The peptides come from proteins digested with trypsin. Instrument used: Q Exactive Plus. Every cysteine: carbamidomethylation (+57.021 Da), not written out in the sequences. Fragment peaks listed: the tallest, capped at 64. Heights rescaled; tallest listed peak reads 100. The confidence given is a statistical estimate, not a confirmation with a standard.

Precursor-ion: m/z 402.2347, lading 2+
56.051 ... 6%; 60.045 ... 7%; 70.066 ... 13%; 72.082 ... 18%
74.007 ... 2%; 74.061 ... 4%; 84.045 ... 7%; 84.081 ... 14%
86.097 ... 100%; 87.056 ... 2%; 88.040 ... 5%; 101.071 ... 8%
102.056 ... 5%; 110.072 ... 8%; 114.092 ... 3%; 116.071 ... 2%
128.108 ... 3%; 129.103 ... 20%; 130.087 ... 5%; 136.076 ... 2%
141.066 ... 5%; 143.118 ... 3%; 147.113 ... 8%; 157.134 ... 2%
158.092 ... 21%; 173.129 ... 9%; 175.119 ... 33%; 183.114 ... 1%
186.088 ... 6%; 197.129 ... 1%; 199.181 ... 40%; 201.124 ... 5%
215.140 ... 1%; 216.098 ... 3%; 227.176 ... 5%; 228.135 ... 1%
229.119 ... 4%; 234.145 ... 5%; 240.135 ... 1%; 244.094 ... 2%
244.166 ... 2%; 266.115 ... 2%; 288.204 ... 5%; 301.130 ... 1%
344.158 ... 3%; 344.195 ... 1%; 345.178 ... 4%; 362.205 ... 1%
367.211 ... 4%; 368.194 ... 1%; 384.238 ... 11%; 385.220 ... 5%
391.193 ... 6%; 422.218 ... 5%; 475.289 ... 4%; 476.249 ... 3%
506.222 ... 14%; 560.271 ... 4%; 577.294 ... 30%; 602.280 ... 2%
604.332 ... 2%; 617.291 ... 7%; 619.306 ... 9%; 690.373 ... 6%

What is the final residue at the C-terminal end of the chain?
K = lysine.

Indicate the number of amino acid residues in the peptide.
Residues: 7.

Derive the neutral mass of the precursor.
802.455 Da; that is (m/z − 1.00728) times 2.

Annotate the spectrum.
60.045 (imm. S), 74.061 (imm. T), 84.045 (imm. Q-NH3), 84.081 (imm. K-NH3), 86.097 (imm. L/I), 87.056 (imm. N), 101.071 (imm. Q), 129.103 (y1-H2O), 130.087 (y1-NH3), 147.113 (y1), 197.129 (internal-IT-H2O), 199.181 (a2), 215.140 (internal-IT), 216.098 (internal-TN), 227.176 (b2), 234.145 (y2), 344.158 (internal-TNQ), 344.195 (y3-H2O), 345.178 (y3-NH3), 362.205 (y3), 476.249 (y4), 560.271 (y5-NH3), 577.294 (y5), 690.373 (y6)

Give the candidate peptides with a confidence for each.
LITNQSK - 99%

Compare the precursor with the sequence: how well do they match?
With a calculated m/z of 402.2347, the error comes to 0.0 ppm.